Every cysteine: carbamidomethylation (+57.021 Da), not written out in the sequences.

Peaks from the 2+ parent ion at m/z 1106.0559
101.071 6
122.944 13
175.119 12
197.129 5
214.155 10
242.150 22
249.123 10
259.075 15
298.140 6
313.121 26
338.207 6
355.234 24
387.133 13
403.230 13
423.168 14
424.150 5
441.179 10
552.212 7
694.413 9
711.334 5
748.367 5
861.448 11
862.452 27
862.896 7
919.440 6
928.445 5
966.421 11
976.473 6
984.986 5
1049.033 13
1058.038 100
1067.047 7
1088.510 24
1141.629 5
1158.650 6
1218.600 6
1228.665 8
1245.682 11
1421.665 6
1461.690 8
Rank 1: QLLLTQADKFSPAEVEQM[+15.9949]F
Confidence: 0.90
PTMs: oxidation on M18 | Mass error: +2.0 ppm | Explained intensity: 38% | Cleavages seen: 6 of 18 | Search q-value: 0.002 | From protein: Myosin regulatory light chain 2, atrial isoform (MYL7, Q01449) | Position in protein: 129-147 | Protein's organism: Homo sapiens | Measured neutral mass: 2210.097 Da | Specificity: one end was not made by the enzyme | Order not fixed by the main ion series: Q1-L2, L4-F10, P12-E16, M18-F19
Interpreted peaks: a1 101.071; a2 214.155; b2 242.150; y2-CH4SO 249.123; int. PAE 298.140; y2 313.121; b3-NH3 338.207; b3 355.234; y3-H2O 423.168; y3-NH3 424.150; y3 441.179; y4-H2O 552.212; y8 966.421; y17-H2O 2+ 976.473; b10-NH3 1141.629; b10 1158.650; b11-NH3 1228.665; b11 1245.682

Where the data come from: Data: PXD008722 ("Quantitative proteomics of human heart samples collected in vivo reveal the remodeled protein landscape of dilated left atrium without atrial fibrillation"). Species sampled: Homo sapiens. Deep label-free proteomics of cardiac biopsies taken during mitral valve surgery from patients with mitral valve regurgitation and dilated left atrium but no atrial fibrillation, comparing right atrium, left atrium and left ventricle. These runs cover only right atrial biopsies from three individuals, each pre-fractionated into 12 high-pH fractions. Protease for the digest: trypsin. The instrument in this experiment was Q Exactive; ions were fragmented by HCD.